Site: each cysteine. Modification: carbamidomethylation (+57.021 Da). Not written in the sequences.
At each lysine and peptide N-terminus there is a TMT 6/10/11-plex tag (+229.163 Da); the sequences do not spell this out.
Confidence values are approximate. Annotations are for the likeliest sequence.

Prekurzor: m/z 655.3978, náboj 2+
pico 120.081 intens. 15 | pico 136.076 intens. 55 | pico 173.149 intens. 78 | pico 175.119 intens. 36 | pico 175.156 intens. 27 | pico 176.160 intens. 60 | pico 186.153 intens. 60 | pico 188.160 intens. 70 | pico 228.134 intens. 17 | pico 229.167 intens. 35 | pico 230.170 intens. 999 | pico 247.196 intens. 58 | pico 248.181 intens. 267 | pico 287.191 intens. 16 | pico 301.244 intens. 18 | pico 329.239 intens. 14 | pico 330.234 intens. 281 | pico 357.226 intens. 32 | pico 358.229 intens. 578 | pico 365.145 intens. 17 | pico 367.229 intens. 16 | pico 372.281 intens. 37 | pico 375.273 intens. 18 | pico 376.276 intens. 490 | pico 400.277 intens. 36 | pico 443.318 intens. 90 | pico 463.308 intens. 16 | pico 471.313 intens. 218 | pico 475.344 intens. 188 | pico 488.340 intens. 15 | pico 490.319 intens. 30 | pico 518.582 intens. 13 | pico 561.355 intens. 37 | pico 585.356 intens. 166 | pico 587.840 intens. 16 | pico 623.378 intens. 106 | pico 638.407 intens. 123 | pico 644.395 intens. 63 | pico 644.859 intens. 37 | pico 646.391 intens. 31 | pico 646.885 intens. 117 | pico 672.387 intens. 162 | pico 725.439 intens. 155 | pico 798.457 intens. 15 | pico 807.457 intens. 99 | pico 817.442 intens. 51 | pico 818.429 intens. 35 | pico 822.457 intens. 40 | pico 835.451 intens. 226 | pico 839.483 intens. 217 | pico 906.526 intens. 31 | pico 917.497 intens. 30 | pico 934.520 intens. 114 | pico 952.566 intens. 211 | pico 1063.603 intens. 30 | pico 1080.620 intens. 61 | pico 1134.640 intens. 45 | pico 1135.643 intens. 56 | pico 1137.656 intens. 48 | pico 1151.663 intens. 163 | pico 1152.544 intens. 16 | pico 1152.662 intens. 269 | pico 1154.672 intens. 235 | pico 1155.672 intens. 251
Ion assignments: 376.276: y1 | 475.344: y2 | 638.407: y3 | 725.439: y4 | 839.483: y5 | 952.566: y6 | 358.229: b1 | 471.313: b2 | 585.356: b3 | 672.387: b4 | 835.451: b5 | 934.520: b6 | 822.457: y5-NH3 | 817.442: b5-H2O | 818.429: b5-NH3 | 917.497: b6-NH3 | 330.234: a1 | 443.318: a2 | 644.395: a4 | 807.457: a5 | 906.526: a6 | 646.391: precursor-H2O²⁺ | 646.885: precursor-NH3²⁺ | 228.134: IN internal | 365.145: NSY internal | 136.076: imm. Y | 230.170: intact tag
Peptide: QINSYVK
Confidence in the match: 99%
PTMs: only the fixed ones
Formula: C54[13C]8H102N12[15N]2O16
Bonds covered: 6 of 6
Taxon: Homo sapiens
Neutral mass: 1308.781 Da
Stretches of unproven order: none

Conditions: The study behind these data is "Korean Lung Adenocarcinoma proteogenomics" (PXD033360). The sample originates from Homo sapiens. Recorded for this sample: material: lung tissue; clinical group: never-smoker lung adenocarcinoma without EGFR or ALK alteration; extract: tryptic peptides, high-pH reversed-phase fraction, global proteome; fraction: 10. Digest: trypsin. Run on Q Exactive, fragmented with HCD.